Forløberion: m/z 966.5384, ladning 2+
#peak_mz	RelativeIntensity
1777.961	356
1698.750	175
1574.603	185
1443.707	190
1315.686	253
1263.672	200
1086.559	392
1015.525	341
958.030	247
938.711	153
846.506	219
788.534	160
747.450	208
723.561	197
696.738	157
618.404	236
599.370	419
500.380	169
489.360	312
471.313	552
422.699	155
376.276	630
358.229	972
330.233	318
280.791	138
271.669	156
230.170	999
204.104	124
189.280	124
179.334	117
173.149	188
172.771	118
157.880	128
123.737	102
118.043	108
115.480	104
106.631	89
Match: [TMT6plex]-QLQASEEAVEELK[TMT6plex] 0.99
Elemental formula: C78[13C]8H144N18[15N]2O29; Calculated monoisotopic mass: 1931.0617 Da; Error: +0.3 ppm; Bond coverage: 9 of 12; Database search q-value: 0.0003; Measured neutral mass: 1931.062 Da
Peak labels: 230.17 = intact tag | 330.23 = a1 | 358.23 = b1 | 376.28 = y1 | 471.31 = b2 | 489.36 = y2 | 599.37 = b3 | 618.40 = y3 | 747.45 = y4 | 846.51 = y5 | 958.03 = precursor-NH3²⁺ | 1015.53 = b7 | 1086.56 = b8 | 1315.69 = y10-H2O | 1443.71 = b11

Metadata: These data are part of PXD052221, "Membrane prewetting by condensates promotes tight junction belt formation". Sampled organism(s): Canis lupus familiaris. The proteins were cleaved with trypsin. Instrument = Orbitrap Fusion Lumos.